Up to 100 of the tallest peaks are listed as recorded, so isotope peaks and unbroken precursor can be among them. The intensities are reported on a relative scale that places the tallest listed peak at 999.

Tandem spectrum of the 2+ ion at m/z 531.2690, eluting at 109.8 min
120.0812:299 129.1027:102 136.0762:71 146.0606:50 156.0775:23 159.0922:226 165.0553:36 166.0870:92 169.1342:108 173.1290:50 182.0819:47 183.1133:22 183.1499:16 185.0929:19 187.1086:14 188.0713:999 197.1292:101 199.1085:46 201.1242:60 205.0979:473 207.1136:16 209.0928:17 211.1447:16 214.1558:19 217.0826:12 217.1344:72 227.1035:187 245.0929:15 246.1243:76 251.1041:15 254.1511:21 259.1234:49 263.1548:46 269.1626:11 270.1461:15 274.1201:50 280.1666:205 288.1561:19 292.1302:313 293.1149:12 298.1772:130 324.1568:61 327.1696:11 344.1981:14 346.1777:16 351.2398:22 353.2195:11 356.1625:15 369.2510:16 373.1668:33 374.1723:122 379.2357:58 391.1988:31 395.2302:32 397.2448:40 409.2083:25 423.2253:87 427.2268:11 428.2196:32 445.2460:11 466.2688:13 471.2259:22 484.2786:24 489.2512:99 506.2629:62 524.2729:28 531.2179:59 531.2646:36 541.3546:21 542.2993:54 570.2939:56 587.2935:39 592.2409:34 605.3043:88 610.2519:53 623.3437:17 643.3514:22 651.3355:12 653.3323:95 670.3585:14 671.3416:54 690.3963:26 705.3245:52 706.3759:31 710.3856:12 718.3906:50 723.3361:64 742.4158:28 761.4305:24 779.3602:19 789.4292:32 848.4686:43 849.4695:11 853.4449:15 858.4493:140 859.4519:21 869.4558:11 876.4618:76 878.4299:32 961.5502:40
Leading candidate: FPEPVTVSW
Certainty: almost certain, 99%
Next best: none found
Modifications: none; Chemical formula: C52H72N10O14; Matched intensity: 40%; Bond coverage: 6 of 8; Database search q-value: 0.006; Measured neutral mass: 1060.523 Da; Stretches of unproven order: F1-E3
Ions assigned:
| m/z | ion |
|---|---|
| 120.0812 | imm(F) |
| 159.0922 | imm(W) |
| 205.0979 | y1 |
| 217.1344 | a2 |
| 270.1461 | int. TVS-18 |
| 274.1201 | y2-18 |
| 280.1666 | int. PVT-18 |
| 288.1561 | int. TVS |
| 292.1302 | y2 |
| 298.1772 | int. PVT |
| 324.1568 | int. PEP |
| 346.1777 | a3 |
| 356.1625 | b3-18 |
| 374.1723 | b3 |
| 391.1988 | y3 |
| 397.2448 | int. PVTV |
| 423.2253 | int. PEPV |
| 471.2259 | b4 |
| 484.2786 | int. PVTVS |
| 524.2729 | int. PEPVT |
| 542.2993 | a5 |
| 570.2939 | b5 |
| 623.3437 | int. PEPVTV |
| 643.3514 | a6 |
| 653.3323 | b6-18 |
| 670.3585 | y6-18 |
| 671.3416 | b6 |

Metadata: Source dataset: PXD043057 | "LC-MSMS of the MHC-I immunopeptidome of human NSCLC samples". The sample under study is from Homo sapiens. The sample: material: lung tumor tissue; clinical group: non-small cell lung carcinoma; extract: MHC class I immunoprecipitation (W6/32), eluted peptides. The peptides were measured without protease digestion. Instrument for these spectra: orbitrap.